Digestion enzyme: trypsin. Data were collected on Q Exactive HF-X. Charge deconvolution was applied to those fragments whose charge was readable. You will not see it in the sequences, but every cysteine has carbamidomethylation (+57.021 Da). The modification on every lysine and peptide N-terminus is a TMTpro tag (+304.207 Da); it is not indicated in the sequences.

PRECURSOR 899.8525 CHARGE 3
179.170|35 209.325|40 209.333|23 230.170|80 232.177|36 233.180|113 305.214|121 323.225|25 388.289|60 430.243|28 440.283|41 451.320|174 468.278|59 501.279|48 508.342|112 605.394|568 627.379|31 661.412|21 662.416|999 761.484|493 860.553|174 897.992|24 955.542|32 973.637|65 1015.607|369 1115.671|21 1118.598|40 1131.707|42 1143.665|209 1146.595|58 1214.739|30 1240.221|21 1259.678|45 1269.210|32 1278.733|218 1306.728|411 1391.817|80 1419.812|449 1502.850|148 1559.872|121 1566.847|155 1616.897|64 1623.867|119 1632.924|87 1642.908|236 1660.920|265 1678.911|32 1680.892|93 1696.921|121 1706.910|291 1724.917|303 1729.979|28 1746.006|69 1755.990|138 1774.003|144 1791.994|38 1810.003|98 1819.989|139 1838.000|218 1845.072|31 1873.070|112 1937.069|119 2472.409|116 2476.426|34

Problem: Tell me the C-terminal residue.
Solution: K = lysine.

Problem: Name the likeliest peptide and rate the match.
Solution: YKDQYLM(+15.99)GTLVVGPGK
Probability: 0.99

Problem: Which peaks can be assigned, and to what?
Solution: [(451.32, "y_1"), (508.34, "y_2"), (605.39, "y_3"), (662.42, "y_4"), (761.48, "y_5"), (860.55, "y_6"), (973.64, "y_7"), (1131.71, "y_9"), (1278.73, "y_10"), (1391.82, "y_11"), (468.28, "b_1"), (1015.61, "b_3"), (1143.67, "b_4"), (1306.73, "b_5"), (1419.81, "b_6"), (1566.85, "b_7"), (1623.87, "b_8"), (1724.92, "b_9"), (1838.00, "b_10"), (1937.07, "b_11"), (1214.74, "y_10-CH4SO"), (1502.85, "b_7-CH4SO"), (1559.87, "b_8-CH4SO"), (1660.92, "b_9-CH4SO"), (1706.91, "b_9-H2O"), (1774.00, "b_10-CH4SO"), (1819.99, "b_10-H2O"), (1873.07, "b_11-CH4SO"), (440.28, "a_1"), (1115.67, "a_4"), (1696.92, "a_9"), (1810.00, "a_10"), (305.21, "tag ion")]